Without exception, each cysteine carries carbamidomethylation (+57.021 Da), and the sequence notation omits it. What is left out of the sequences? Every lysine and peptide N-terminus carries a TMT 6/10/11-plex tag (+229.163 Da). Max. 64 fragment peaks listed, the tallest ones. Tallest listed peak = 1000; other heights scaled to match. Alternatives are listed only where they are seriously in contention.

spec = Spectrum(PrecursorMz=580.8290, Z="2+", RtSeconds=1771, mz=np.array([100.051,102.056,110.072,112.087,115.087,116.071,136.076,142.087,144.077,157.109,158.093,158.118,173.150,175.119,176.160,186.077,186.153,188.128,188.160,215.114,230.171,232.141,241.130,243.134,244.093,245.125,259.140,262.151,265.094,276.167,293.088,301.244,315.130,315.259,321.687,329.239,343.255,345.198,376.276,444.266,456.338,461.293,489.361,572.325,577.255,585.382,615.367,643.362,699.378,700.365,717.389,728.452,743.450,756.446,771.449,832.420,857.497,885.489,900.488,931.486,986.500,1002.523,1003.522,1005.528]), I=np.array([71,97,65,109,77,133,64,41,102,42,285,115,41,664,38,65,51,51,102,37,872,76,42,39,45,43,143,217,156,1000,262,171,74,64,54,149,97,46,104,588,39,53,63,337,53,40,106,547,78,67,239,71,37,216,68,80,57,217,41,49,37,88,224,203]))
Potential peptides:
* VDQALETR	99%
Chemical formula: C46[13C]4H86N13[15N]O17
Mass error: +3.0 ppm
Share of listed intensity explained: 66%
Cleavages seen: 7 of 7
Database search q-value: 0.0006
Taxon: Mus musculus
Peaks accounted for: [(102.056, "immonium E"), (112.087, "immonium R-NH3"), (157.109, "y(1)-H2O+"), (158.093, "y(1)-NH3+"), (175.119, "y(1)+"), (230.171, "whole tag"), (243.134, "int(LE)"), (244.093, "int(DQ)"), (259.140, "y(2)-NH3+"), (276.167, "y(2)+"), (301.244, "a(1)+"), (315.130, "int(DQA)"), (329.239, "b(1)+"), (444.266, "b(2)+"), (572.325, "b(3)+"), (615.367, "a(4)+"), (643.362, "b(4)+"), (699.378, "y(6)-H2O+"), (700.365, "y(6)-NH3+"), (717.389, "y(6)+"), (728.452, "a(5)+"), (756.446, "b(5)+"), (832.420, "y(7)+"), (857.497, "a(6)+"), (885.489, "b(6)+")]

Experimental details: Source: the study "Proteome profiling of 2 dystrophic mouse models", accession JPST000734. Sample source (organism): Mus musculus. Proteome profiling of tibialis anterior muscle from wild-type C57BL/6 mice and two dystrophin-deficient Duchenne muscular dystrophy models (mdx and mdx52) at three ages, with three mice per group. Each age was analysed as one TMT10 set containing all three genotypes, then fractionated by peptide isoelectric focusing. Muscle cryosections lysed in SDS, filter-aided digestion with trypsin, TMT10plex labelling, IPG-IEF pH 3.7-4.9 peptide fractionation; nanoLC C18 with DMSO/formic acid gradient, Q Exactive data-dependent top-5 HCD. Sample details: strain: C57BL/6 background; material: tibialis anterior muscle; health: mixed: healthy and Duchenne muscular dystrophy models; time: 80 weeks of age; multiplexed genotypes: wild type, mdx, mdx52 (3 mice each); fraction: IEF fraction 32. enzyme=trypsin. Spectra from Q Exactive, fragmentation method HCD.